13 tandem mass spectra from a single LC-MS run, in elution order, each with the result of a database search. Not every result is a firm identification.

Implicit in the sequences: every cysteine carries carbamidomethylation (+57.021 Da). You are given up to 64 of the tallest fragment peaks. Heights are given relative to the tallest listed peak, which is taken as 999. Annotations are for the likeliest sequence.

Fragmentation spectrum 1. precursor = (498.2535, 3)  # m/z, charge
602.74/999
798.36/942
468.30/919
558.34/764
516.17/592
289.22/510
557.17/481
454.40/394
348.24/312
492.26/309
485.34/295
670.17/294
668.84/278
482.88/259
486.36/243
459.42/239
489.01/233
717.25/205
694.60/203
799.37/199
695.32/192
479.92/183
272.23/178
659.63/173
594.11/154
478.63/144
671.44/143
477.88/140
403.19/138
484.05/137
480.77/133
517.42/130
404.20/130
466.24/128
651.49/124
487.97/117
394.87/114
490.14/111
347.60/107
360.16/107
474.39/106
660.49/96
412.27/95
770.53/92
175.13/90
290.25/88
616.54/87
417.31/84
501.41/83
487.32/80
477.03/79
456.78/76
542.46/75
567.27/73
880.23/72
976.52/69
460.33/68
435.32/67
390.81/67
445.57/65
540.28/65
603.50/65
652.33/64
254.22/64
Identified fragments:
mz,ion
175.13,y1+ +R
289.22,y2+ +N
501.41,y4+ +PN[Deamidated]
558.34,y5+ +G
695.32,y6+ +H
348.24,y6++
412.27,y7++ +Q
880.23,y8+ +G
668.84,y12++
254.22,b2+ +RP
417.31,b3+ +Y
516.17,b4+ +V
670.17,b6+ +PG
798.36,b7+ +Q
468.30,b8++ +H
602.74,b11++ +GPN[Deamidated]
540.28,y5-H2O+
390.81,b7-H2O++
459.42,b8-H2O++
492.26,parent-H2O+++
799.37,b7+ iso1
Call: RPYVPGQHGPN[Deamidated]NR - 98%
Monoisotopic mass: 1491.7331 Da
Precursor error: +3.7 ppm
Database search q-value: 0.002
Residues the ladder does not order: P10-N11

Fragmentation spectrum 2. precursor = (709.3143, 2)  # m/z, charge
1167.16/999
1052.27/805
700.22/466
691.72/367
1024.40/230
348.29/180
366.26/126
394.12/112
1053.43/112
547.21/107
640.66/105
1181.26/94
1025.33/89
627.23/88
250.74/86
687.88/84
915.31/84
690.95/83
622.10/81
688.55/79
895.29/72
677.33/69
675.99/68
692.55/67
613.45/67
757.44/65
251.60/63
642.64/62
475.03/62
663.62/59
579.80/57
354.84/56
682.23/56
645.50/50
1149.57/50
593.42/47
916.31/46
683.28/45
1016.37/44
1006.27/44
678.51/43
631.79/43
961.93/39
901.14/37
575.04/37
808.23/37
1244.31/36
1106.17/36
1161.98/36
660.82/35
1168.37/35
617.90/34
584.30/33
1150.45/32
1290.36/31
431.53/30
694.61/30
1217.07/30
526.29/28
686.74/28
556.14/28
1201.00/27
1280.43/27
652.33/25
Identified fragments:
mz,ion
394.12,y3+ +SCK
915.31,y8+
1052.27,y9+ +H
1167.16,y10+ +D
584.30,y10++
1280.43,y11+ +L
640.66,y11++
366.26,b3+ +HLD
895.29,b8+
1024.40,b9+ +E
652.33,y5-H2O+
348.29,b3-H2O+
1006.27,b9-H2O+
547.21,b10-H2O++
627.23,b11-H2O++
475.03,a4+
700.22,parent-H2O++
916.31,y8+ iso1
1025.33,b9+ iso1
1053.43,y9+ iso1
Call: HLDHGTSFESCK - 99%
Monoisotopic mass: 1416.6092 Da
Precursor error: +3.4 ppm
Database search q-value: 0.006
Specificity: one end was not made by the enzyme
Residues the ladder does not order: G5-F8, S10-K12

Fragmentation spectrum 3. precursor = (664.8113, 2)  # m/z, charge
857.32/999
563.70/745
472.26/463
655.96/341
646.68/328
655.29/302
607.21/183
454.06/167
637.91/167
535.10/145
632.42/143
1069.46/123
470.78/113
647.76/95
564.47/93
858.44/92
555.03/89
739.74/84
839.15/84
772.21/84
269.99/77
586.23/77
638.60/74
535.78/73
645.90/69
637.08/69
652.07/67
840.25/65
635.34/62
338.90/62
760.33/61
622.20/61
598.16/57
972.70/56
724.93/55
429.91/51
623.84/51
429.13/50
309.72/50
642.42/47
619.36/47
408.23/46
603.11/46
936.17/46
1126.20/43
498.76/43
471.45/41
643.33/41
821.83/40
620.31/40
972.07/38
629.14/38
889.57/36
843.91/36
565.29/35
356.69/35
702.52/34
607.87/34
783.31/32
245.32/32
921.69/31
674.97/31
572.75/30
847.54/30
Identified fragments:
mz,ion
472.26,y4+
586.23,y5+ +N
760.33,y7+ +SS
857.32,y8+ +P
1069.46,y10+ +PD
535.10,y10++
563.70,y11++ +G
607.21,y12++ +S
454.06,b5-H2O+
839.15,b9-H2O+
936.17,b10-H2O+
655.96,parent-H2O++
858.44,y8+ iso1
Call: N[Deamidated]SGPDPSSNPSLR - 70%; else NSGPDPSSNPSLR via the M+1 peak - 25%

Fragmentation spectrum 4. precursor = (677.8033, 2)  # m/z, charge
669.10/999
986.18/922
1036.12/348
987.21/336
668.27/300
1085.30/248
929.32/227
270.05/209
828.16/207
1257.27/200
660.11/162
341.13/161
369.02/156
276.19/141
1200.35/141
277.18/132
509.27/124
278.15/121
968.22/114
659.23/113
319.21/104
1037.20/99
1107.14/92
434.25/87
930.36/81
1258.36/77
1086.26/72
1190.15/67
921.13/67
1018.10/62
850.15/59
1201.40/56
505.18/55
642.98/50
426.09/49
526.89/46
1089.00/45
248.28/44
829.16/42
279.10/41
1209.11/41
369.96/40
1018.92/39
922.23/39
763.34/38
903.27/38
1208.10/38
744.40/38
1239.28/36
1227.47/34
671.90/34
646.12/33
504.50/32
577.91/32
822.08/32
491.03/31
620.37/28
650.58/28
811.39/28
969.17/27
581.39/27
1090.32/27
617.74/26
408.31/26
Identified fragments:
mz,ion
319.21,y3+ +ATK
434.25,y4+ +D
505.18,y5+ +A
668.27,y6+ +Y
828.16,y7+ +C
929.32,y8+ +T
986.18,y9+ +G
1085.30,y10+ +V
1200.35,y11+ +D
1257.27,y12+ +G
270.05,b3+ +PGD
369.02,b4+ +V
426.09,b5+ +G
850.15,b8+ +TCY
921.13,b9+ +A
1036.12,b10+ +D
1107.14,b11+ +A
968.22,y9-H2O+
1239.28,y12-H2O+
509.27,b6-H2O+
903.27,b9-H2O+
1018.10,b10-H2O+
341.13,a4+
369.96,b4+ iso1
829.16,y7+ iso1
922.23,b9+ iso1
930.36,y8+ iso1
987.21,y9+ iso1
1018.92,b10-H2O+ iso1
1037.20,b10+ iso1
1086.26,y10+ iso1
1201.40,y11+ iso1
1258.36,y12+ iso1
Call: PGDVGTCYADATK - 99%
Monoisotopic mass: 1353.5871 Da
Precursor error: +3.7 ppm
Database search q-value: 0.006
Residues the ladder does not order: T12-K13

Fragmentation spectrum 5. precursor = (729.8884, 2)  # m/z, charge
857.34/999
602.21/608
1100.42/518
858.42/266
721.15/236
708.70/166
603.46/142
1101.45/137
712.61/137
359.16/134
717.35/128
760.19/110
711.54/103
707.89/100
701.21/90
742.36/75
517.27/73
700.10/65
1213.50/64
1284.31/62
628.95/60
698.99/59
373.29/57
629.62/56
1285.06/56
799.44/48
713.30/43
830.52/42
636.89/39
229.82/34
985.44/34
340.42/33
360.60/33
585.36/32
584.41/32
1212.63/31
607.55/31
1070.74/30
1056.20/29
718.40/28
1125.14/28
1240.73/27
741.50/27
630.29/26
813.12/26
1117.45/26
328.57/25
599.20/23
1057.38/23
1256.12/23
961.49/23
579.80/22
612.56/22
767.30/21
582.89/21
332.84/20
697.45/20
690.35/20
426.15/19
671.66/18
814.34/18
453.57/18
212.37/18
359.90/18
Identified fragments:
mz,ion
359.16,y3+ +IAR
602.21,y6+ +GAD
717.35,y7+ +N[Deamidated]
742.36,b7+
857.34,b8+ +N[Deamidated]
985.44,b10+ +GA
1100.42,b11+ +D
1213.50,b12+ +I
1212.63,y12-NH3+
718.40,y7+ iso1
858.42,b8+ iso1
1101.45,b11+ iso1
Call: TQVSGRLN[Deamidated]GADIAR - 99%
Monoisotopic mass: 1457.7587 Da
Precursor error: +2.5 ppm
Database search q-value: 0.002
Residues the ladder does not order: T1-L7, G9-A10, A13-R14

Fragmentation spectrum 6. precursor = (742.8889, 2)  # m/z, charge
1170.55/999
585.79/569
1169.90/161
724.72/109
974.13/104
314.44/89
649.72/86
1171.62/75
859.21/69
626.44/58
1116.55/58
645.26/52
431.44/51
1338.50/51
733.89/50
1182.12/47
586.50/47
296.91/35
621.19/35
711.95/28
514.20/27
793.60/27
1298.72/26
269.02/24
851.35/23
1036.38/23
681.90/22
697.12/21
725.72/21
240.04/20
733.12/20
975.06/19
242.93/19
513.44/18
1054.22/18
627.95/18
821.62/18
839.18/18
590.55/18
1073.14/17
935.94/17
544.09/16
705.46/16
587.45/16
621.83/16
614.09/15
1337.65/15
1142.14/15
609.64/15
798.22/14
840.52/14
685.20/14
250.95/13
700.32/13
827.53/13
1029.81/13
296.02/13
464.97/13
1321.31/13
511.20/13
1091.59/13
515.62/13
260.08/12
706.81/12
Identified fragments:
mz,ion
645.26,y6+
859.21,y8+ +DV
974.13,y9+ +D
1170.55,y11+ +PV
585.79,y11++
621.19,y12++ +A
1298.72,y13+ +G
649.72,y13++
1338.50,b14+
296.91,b4-H2O+
1036.38,b11-H2O+
733.89,parent-H2O++
975.06,y9+ iso1
1171.62,y11+ iso1
Call: AN[Deamidated]GAPVDDVTIQGVK - 85%
Monoisotopic mass: 1483.7518 Da
Precursor error: +7.7 ppm
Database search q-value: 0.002
Residues the ladder does not order: A1-N2, P5-V6, D8-V9, T10-V14

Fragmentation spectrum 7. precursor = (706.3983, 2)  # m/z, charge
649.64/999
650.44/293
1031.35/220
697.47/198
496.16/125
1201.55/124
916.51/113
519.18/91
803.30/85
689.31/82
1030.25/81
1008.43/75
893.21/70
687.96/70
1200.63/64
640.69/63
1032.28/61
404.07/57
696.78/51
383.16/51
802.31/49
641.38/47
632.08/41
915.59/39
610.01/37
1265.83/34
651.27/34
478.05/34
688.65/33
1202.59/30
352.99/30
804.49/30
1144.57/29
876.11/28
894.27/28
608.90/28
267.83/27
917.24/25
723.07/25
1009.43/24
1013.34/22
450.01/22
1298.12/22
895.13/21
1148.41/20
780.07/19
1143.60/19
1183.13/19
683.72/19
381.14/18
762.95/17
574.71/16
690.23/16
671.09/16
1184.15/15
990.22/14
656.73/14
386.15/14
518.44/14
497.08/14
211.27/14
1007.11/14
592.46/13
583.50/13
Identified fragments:
mz,ion
404.07,y4+
519.18,y5+ +N[Deamidated]
689.31,y7+ +GL
803.30,y8+ +N
916.51,y9+ +I
1031.35,y10+ +D
1144.57,y11+ +I
1201.55,y12+ +G
649.64,y13++ +P
381.14,b4+
496.16,b5+ +D
1008.43,b10+
1013.34,y10-H2O+
478.05,b5-H2O+
1148.41,b12-H2O+
697.47,parent-H2O++
497.08,b5+ iso1
690.23,y7+ iso1
804.49,y8+ iso1
1009.43,b10+ iso1
1032.28,y10+ iso1
1202.59,y12+ iso1
Call: IPGIDINGLN[Deamidated]GTVK - 98%
Monoisotopic mass: 1410.7718 Da
Precursor error: +7.2 ppm
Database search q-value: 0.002
Residues the ladder does not order: G8-L9, G11-K14

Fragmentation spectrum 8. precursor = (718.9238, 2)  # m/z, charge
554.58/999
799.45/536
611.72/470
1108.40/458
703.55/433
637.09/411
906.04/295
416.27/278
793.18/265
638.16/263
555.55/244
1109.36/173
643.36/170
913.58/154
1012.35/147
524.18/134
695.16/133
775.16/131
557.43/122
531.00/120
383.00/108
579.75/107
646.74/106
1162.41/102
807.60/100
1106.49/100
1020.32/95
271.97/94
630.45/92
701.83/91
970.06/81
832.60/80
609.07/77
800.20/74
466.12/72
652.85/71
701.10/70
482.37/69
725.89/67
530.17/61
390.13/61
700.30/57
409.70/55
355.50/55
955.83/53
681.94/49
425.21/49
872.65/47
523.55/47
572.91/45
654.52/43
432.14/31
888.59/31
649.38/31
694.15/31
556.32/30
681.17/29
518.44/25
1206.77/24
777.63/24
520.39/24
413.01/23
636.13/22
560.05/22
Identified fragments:
mz,ion
416.27,y4+
530.17,y5+ +N
643.36,y6+ +I
799.45,y8+ +GV
1108.40,y11+ +PVI
554.58,y11++
611.72,y12++ +I
425.21,b4+
524.18,b5+ +V
637.09,b6+ +I
694.15,b7+ +G
793.18,b8+ +V
1020.32,b10+ +IN
888.59,b9-H2O+
1109.36,y11+ iso1
Call: VDIPVIGVINPGSR via the M+1 peak - 99%
Monoisotopic mass: 1434.8195 Da
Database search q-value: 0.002
Residues the ladder does not order: V1-D2, P11-R14

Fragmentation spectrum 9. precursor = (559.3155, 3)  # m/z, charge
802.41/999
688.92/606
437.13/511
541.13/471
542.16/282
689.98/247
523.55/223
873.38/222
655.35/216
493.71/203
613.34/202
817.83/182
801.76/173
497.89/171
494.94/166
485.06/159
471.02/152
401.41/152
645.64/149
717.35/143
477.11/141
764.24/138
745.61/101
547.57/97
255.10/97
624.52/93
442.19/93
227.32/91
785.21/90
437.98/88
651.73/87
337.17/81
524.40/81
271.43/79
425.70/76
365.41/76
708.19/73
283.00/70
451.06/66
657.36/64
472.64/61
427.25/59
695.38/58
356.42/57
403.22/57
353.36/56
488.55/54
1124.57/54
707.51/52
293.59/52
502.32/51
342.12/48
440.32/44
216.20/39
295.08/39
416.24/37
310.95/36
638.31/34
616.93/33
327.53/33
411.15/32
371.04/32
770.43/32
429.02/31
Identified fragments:
mz,ion
216.20,y5++
873.38,y9+
437.13,y9++
493.71,y10++ +I
429.02,b4+
802.41,b7+ +LFI
651.73,b12++
708.19,b14++ +GG
283.00,b3-H2O+
411.15,b4-H2O+
Call: TAQQLFIPMTIGGGIK via the M+1 peak - 80%

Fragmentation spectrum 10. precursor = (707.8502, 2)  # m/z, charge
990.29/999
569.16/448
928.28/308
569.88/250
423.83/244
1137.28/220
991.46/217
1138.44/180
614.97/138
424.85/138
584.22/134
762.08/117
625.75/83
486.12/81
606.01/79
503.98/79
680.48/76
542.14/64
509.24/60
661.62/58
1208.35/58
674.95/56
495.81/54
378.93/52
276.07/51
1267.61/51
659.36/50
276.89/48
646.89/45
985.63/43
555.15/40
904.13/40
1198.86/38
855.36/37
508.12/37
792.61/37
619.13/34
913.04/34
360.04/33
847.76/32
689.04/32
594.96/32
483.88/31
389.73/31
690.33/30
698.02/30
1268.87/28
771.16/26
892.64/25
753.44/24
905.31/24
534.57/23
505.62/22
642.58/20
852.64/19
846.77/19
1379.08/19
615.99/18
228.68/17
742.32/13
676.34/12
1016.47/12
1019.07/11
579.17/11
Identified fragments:
mz,ion
486.12,y5+
614.97,y6+ +E
762.08,y7+ +F
990.29,y9+ +PM
1137.28,y10+ +F
569.16,y10++
423.83,b3+ +LYF
928.28,b7+
771.16,a6+
615.99,y6+ iso1
991.46,y9+ iso1
1138.44,y10+ iso1
Call: LYFPMFEGPNAK via the M+1 peak - 99%
Monoisotopic mass: 1412.6799 Da
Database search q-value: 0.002
Residues the ladder does not order: L1-Y2, P4-M5, G8-K12

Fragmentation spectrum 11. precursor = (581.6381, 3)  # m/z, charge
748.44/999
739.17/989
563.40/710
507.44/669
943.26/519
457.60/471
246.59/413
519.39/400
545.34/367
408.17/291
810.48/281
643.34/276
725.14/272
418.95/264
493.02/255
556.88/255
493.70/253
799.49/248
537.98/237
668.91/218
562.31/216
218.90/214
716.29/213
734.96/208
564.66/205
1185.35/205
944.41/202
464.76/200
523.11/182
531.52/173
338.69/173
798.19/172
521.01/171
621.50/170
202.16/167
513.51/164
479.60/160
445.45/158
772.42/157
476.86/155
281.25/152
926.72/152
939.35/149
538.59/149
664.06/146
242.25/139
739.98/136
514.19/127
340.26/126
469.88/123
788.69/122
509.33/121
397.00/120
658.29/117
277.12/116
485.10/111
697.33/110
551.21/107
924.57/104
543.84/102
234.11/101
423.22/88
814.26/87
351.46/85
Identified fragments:
mz,ion
799.49,y7+
464.76,y8++ +E
643.34,y11++ +EDI
748.44,y13++ +PL
814.26,b7+
943.26,b8+ +E
1185.35,b10+ +IE
944.41,b8+ iso1
Call: DMPLEDIEIETPLVK via the M+1 peak - 30%

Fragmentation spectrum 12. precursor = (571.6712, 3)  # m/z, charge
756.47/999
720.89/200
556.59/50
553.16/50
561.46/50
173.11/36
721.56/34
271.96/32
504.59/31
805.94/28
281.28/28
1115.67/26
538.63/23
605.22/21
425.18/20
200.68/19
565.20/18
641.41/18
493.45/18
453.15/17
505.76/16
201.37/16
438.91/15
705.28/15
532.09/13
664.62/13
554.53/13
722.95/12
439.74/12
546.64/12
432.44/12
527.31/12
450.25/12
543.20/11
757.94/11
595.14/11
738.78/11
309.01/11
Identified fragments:
mz,ion
1115.67,y10+
720.89,y13++ +PLD
756.47,y14++ +A
504.59,y14+++
805.94,y15++ +V
271.96,b3+ +TVA
173.11,a2+
Call: TVAPLDVETIIASVRK via the M+1 peak - 90%
Monoisotopic mass: 1710.9880 Da
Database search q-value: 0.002
Residues the ladder does not order: P4-D6, V7-K16

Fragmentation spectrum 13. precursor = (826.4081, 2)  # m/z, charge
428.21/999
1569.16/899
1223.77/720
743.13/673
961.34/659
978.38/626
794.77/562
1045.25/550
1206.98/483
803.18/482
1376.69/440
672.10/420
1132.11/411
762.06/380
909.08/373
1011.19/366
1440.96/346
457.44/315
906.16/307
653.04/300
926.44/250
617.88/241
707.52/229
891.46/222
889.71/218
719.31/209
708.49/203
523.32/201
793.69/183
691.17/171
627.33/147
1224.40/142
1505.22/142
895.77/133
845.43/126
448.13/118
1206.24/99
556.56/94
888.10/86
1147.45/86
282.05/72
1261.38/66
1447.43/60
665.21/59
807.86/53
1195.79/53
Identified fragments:
mz,ion
428.21,y4+
672.10,y6+ +MI
743.13,y7+ +A
961.34,y9+ +AF
1147.45,y10+ +W
1261.38,y12+ +GG
1376.69,y13+ +N[Deamidated]
448.13,b4+
691.17,b6+ +GW
762.06,b7+ +A
909.08,b8+ +F
1224.40,b11+ +AMI
523.32,y5-H2O+
1206.24,b11-H2O+
Call: M[Oxidation]QN[Deamidated]GGWAFAMIPAIK - 95%
Monoisotopic mass: 1650.7898 Da
Precursor error: +7.2 ppm
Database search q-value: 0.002
Residues the ladder does not order: M1-Q2, M10-I11, P12-K15

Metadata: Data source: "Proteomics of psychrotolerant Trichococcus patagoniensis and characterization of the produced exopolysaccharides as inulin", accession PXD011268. The material is from Trichococcus patagoniensis. Proteins were proteolysed with trypsin. MS instrument: LTQ Orbitrap | fragmentation: CID. Fragment tolerance: 0.5 m/z.